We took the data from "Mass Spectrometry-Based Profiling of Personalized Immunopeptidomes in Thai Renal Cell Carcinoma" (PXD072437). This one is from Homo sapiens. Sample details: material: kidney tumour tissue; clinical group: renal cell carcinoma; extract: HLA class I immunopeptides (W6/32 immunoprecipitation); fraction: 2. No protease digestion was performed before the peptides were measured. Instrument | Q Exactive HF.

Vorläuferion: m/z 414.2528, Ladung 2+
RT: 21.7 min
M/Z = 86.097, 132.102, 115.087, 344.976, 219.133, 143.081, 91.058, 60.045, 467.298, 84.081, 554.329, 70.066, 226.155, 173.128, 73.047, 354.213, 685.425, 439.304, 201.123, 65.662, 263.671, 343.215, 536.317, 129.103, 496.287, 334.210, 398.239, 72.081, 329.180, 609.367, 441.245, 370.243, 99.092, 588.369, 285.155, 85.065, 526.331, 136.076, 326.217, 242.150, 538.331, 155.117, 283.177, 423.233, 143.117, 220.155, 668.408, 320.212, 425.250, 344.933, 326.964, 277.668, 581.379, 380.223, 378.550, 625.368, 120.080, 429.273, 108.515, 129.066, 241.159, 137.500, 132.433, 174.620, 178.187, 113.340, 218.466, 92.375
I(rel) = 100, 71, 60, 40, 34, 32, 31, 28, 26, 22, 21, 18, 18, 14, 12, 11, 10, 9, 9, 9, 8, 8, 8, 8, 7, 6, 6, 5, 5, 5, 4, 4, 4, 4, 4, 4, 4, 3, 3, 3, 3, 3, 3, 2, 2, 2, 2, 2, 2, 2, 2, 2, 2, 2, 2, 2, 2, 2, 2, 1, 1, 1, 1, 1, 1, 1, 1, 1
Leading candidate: AAPKGALSL
How sure: 0.99
Competing matches: none in contention
Share of listed intensity explained: 70%
Bond coverage: 6 of 8
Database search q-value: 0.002
Protein: Zinc finger and BTB domain-containing protein 7C (ZBTB7C, A1YPR0)
Residues: 536-544
Taxon: Homo sapiens
Observed mass: 826.491 Da
Peak annotations: 132.10: y1 +L; 219.13: y2 +S; 588.37: y6; 685.43: y7 +P; 343.22: y7++; 143.08: b2 +AA; 425.25: b5 +PKG; 496.29: b6 +A; 609.37: b7 +L; 201.12: y2-H2O; 334.21: y7-H2O++; 115.09: a2; 581.38: a7; 129.07: internal GA; 226.16: internal PK; 242.15: internal GAL; 283.18: internal PKG; 329.18: internal GALS; 354.21: internal APKG; 370.24: internal KGAL; 467.30: internal PKGAL; 554.33: internal PKGALS; 60.05: S immonium; 70.07: P immonium; 84.08: K-NH3 immonium; 86.10: L/I immonium